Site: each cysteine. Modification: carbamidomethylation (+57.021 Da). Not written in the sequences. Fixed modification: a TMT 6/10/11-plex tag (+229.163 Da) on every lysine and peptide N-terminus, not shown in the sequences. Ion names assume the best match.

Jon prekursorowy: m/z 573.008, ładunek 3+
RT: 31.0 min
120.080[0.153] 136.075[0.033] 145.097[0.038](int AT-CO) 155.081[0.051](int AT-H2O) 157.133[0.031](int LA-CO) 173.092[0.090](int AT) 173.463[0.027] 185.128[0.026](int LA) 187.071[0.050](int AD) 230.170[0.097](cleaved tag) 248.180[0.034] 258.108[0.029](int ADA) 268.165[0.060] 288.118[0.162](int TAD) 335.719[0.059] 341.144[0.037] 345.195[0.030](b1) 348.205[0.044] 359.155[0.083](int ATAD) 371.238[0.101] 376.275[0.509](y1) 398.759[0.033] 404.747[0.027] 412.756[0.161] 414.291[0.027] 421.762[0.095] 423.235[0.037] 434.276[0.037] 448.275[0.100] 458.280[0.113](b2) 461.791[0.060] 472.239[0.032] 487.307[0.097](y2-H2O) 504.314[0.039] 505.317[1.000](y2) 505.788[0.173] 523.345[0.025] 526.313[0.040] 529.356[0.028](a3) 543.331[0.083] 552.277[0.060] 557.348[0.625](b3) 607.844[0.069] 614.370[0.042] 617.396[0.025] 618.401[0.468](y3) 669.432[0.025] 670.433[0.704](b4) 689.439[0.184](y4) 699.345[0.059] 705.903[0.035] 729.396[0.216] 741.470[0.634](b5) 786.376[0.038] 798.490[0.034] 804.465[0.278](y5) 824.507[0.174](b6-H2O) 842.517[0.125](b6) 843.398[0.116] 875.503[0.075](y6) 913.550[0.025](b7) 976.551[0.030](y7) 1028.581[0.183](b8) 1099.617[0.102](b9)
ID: DLVLATADALEK (99%)
Modified residues: only the fixed ones | Chemical formula: C71[13C]8H135N15[15N]2O24 | Matched intensity: 73% | Cleavages seen: 11 of 11 | Protein's organism: Chaetomium thermophilum | Stretches of unproven order: none
Likely co-fragmented peptide: AIEADFGSFETFR, charge 3, m/z 573.62; its peaks: 414.291 b2; 423.235 y3; 543.331 b3; 552.277 y4; 614.370 b4; 699.345 y5; 729.396 b5; 786.376 y6; 843.398 y7

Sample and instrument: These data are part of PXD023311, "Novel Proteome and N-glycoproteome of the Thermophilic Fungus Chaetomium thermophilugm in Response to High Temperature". Organism of origin: Thermochaetoides thermophila. Sample conditions: strain: CGMCC 3.17990; material: mycelium; medium: CCM medium; time: 3 days growth; temperature: 30, 50 and 55 °C mixed in one TMT set; fraction: 15. Digestion enzyme: trypsin. The instrument was Q Exactive Plus, and the fragmentation method was HCD.